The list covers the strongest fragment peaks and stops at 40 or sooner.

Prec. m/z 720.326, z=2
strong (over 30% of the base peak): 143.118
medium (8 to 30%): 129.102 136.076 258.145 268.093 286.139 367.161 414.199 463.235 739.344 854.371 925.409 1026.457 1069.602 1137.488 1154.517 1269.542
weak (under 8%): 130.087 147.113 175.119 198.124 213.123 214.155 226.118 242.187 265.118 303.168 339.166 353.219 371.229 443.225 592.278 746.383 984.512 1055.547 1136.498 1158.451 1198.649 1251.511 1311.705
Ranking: {"(cam)-IDQTADFEC(cam)GVK": "80%"}
Neutral mass: 1438.637 Da
Fragment ions: 147.113 y1; 463.235 y4; 592.278 y5; 739.344 y6; 854.371 y7; 925.409 y8; 1026.457 y9; 1154.517 y10; 1269.542 y11; 286.139 b2; 414.199 b3; 129.102 y1-H2O; 130.087 y1-NH3; 1136.498 y10-H2O; 1137.488 y10-NH3; 143.118 a1; 258.145 a2

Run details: The analysed material came from Verticillium dahliae JR2. Enzyme: trypsin. The mass spectrometer was Q Exactive HF. Fragments with a clear isotope pattern were recalculated as singly charged ions.